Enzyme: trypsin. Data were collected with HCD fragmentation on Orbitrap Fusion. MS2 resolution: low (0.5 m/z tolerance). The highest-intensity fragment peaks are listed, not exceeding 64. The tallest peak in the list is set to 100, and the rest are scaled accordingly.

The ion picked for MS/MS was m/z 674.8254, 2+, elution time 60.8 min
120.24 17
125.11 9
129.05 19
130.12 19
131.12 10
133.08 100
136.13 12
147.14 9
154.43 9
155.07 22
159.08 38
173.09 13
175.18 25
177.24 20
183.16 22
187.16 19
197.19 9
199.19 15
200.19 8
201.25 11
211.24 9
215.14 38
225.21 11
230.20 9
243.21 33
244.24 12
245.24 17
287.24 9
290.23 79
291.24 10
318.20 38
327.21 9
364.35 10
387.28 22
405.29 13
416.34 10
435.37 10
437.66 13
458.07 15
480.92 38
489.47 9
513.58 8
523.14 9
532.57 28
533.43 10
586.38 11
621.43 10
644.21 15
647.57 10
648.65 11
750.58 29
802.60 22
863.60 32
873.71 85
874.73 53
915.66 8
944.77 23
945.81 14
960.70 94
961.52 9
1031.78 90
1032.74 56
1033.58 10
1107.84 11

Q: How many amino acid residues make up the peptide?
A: Its length is 11 residues.

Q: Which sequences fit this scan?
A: MWSAPEDMLLR
Confidence: firm

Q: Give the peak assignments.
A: 175.18 (y1 +R) | 532.57 (y4 +MLL) | 647.57 (y5 +D) | 873.71 (y7 +PE) | 437.66 (y7 2+) | 944.77 (y8 +A) | 1031.78 (y9 +S) | 318.20 (b2 +MW) | 405.29 (b3 +S) | 387.28 (b3-H2O) | 290.23 (a2) | 159.08 (imm(W)) | 533.43 (y4 13C) | 874.73 (y7 13C) | 945.81 (y8 13C) | 1032.74 (y9 13C)

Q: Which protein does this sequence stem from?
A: IQ motif containing GTPase activating protein 2 (IQGAP2, A0A8D2A983), residues 656 to 666; it is shared, with other genes numbering 6.

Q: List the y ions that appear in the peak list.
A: y1, y4, y5, y7, y8 and y9.